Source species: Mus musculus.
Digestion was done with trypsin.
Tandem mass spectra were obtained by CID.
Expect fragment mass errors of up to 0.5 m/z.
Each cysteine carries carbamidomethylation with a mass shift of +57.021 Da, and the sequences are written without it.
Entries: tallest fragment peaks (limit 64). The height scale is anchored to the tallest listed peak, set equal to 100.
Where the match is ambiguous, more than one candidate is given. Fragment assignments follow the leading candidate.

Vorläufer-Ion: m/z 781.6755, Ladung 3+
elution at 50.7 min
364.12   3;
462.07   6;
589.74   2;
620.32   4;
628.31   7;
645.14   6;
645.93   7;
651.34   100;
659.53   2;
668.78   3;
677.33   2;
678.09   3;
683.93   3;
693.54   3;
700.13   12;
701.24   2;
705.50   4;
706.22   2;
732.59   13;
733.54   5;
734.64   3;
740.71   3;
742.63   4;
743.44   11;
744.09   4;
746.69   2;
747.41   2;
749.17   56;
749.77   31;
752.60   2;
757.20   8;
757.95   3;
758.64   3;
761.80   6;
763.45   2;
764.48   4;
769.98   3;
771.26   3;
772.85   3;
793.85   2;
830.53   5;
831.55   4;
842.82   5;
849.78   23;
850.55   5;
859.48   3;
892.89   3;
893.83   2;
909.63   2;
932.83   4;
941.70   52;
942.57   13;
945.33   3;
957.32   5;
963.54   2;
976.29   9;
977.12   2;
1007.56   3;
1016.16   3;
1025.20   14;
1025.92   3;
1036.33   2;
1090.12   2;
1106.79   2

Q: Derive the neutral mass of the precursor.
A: 2342.005 Da, found by subtracting 1.00728 from the m/z and multiplying the difference by 3.

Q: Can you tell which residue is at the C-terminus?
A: That is arginine (R).

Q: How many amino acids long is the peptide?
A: Peptide length = 21 residues.

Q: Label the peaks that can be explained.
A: 700.13 y13^2, 849.78 y16^2 +PSD, 941.70 y18^2 +PS, 1025.20 y19^2 +S[Phospho], 462.07 b3 +MYS[Phospho], 743.44 b6 +PSP, 945.33 b8 +SD, 976.29 y19-H3PO4^2, 651.34 y19-H3PO4^3, 364.12 b3-H3PO4, 749.17 p-H3PO4^3

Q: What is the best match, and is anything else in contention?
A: MYS[Phospho]PSPSDGPASQQPLPNHPR - 85%; alternatively something unlisted - 15%

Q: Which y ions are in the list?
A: y13, y16, y18 and y19.

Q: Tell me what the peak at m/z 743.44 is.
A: m/z 743.44 = b6; the first 6 residues (MYSPSP), charge 1+.

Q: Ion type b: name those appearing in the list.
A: b3, b6 and b8.

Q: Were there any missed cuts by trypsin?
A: No missed sites.